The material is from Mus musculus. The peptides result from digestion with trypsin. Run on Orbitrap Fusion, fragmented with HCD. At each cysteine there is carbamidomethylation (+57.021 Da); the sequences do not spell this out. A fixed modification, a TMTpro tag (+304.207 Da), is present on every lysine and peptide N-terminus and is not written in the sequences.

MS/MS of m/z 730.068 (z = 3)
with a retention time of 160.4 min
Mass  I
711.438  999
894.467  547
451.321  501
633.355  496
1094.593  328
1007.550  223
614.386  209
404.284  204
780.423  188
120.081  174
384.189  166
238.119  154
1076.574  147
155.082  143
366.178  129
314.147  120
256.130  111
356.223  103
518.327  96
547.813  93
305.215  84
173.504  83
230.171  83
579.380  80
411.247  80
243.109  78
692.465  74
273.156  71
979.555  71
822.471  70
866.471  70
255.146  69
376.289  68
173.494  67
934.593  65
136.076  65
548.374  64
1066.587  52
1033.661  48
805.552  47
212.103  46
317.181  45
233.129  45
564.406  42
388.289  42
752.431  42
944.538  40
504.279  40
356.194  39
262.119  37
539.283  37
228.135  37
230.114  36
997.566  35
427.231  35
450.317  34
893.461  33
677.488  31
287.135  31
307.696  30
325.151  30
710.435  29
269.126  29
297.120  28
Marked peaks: [(120.081, "immonium F"), (136.076, "immonium Y"), (155.082, "int PG"), (212.103, "int TQ-H2O"), (228.135, "int NL"), (230.114, "int TQ"), (238.119, "int PGT-H2O"), (256.130, "int PGT"), (262.119, "int FN"), (269.126, "int GTQ-H2O"), (287.135, "int GTQ"), (305.215, "cleaved tag"), (307.696, "y2++"), (356.223, "y3++"), (376.289, "a1"), (384.189, "int PGTQ"), (404.284, "b1"), (451.321, "y1"), (518.327, "b2"), (547.813, "y7++"), (614.386, "y2"), (633.355, "b3"), (711.438, "y3"), (752.431, "a4"), (780.423, "b4"), (822.471, "y4-NH3"), (866.471, "a5"), (894.467, "b5"), (979.555, "y6-H2O"), (997.566, "y6"), (1007.550, "b6"), (1066.587, "a7"), (1076.574, "b7-H2O"), (1094.593, "b7")]
Candidates, best first:
1. VNDFNLSPGTQPYK (confidence 0.99)
Modified residues: only the fixed ones
Elemental formula: C87[13C]14H156N20[15N]4O29
Theoretical neutral mass: 2187.1821 Da
Share of listed intensity explained: 77%
Residues whose order the peaks leave open: G9-Q11